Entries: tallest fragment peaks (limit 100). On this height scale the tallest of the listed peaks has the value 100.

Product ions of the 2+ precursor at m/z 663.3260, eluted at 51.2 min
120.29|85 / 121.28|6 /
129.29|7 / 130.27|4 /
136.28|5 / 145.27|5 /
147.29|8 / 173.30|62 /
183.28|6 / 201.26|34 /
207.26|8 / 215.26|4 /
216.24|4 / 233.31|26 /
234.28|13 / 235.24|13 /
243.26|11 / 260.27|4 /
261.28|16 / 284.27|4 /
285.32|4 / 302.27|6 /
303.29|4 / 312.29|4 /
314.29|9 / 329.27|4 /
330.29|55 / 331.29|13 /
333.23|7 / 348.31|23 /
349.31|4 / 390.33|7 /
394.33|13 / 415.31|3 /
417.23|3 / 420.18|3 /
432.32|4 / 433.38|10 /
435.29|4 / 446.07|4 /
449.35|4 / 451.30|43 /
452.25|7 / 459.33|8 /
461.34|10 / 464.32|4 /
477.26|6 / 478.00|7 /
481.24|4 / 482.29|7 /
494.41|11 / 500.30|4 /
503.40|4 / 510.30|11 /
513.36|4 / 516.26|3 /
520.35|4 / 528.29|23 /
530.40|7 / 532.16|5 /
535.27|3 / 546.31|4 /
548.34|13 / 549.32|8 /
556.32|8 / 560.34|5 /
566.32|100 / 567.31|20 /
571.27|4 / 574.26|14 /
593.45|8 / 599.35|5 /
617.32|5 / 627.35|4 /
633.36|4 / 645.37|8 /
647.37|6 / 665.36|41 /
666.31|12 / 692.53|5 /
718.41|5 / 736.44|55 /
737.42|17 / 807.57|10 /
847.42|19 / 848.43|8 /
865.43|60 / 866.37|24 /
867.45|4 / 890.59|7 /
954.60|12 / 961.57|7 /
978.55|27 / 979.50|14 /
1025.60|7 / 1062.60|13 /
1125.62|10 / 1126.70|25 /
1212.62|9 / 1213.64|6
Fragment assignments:
147.29 y1 +K
234.28 y2 +S
394.33 y3 +C(cam)
451.30 y4 +G
566.32 y5 +N(deam)
665.36 y6 +V
333.23 y6^2+
736.44 y7 +A
865.43 y8 +E
978.55 y9 +L
1125.62 y10 +F
1212.62 y11 +S
201.26 b2 +LS
348.31 b3 +F
461.34 b4 +L
129.29 y1-18
548.34 y5-18
647.37 y6-18
718.41 y7-18
847.42 y8-18
961.57 y9-17
183.28 b2-18
330.29 b3-18
173.30 a2
433.38 a4 or y8^2+
120.29 imm. F
452.25 y4 iso1
567.31 y5 iso1
666.31 y6 iso1
737.42 y7 iso1
866.37 y8 iso1
979.50 y9 iso1
1213.64 y11 iso1
Assignment: LSFLEAVN(deam)GC(cam)SK
Conf.: 0.98
Alternative assignments: none found
Theoretical neutral mass: 1324.6333 Da; Precursor error: +3.1 ppm; Share of listed intensity explained: 64%; Bond coverage: 11 of 11; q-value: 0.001; Protein: Chaperone protein DNAJ, putative (Tb09.211.0330, Q38EC6); Location: 86-97; Organism: Trypanosoma brucei; Measured neutral mass: 1324.637 Da; Order taken from the database: none

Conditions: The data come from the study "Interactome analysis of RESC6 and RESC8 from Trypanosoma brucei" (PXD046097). Taxon: Trypanosoma brucei. The sample: strain: procyclic form 29-13; material: mitochondrial extract; extract: streptavidin pulldown of biotinylated proteins; genotype: RESC6-TurboID, RESC14 RNAi. Digest: trypsin. The fragmentation method was HCD, and the measurements were made on Orbitrap Fusion Lumos. Fragment masses are of low resolution, good to about 0.5 m/z.